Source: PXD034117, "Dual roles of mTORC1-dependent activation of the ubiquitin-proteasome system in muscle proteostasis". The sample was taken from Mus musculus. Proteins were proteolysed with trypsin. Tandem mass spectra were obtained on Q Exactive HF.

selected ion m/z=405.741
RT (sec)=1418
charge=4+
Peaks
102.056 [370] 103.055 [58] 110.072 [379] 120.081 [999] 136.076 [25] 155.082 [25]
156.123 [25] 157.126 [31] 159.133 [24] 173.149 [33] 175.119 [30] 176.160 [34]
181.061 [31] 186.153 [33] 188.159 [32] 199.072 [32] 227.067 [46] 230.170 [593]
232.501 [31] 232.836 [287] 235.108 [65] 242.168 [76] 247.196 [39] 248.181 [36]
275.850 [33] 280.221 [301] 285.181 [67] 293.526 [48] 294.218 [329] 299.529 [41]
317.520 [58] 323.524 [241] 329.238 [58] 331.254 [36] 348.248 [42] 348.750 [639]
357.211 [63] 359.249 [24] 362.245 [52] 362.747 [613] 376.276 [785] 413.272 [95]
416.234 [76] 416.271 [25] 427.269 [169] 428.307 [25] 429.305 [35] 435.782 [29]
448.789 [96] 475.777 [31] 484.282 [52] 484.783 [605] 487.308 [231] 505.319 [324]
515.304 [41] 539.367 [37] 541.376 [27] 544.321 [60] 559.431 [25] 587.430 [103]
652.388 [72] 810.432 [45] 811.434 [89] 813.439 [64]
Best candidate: [TMT6plex]-K[TMT6plex]HEDFEK[TMT6plex]
Conf.: 99%
Modifications: a TMT 6/10/11-plex tag on the N-terminus, a TMT 6/10/11-plex tag on K1 and a TMT 6/10/11-plex tag on K7 | Bond coverage: 6 of 6 | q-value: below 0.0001 | Protein match: Spectrin alpha chain, non-erythrocytic 1 (Sptan1, P16546) | Observed mass: 1618.935 Da
Labelled peaks: immonium E at 102.06, immonium H at 110.07, immonium F at 120.08, cleaved tag at 230.17, b2+++ at 242.17, b3+++ at 285.18, b1++ at 294.22, b4+++ at 323.52, y1-NH3 at 359.25, b2++ at 362.75, y1 at 376.28, b3++ at 427.27, b4-H2O++ at 475.78, b4++ at 484.78, y2-H2O at 487.31, y2 at 505.32, a1 at 559.43, b1 at 587.43, y3 at 652.39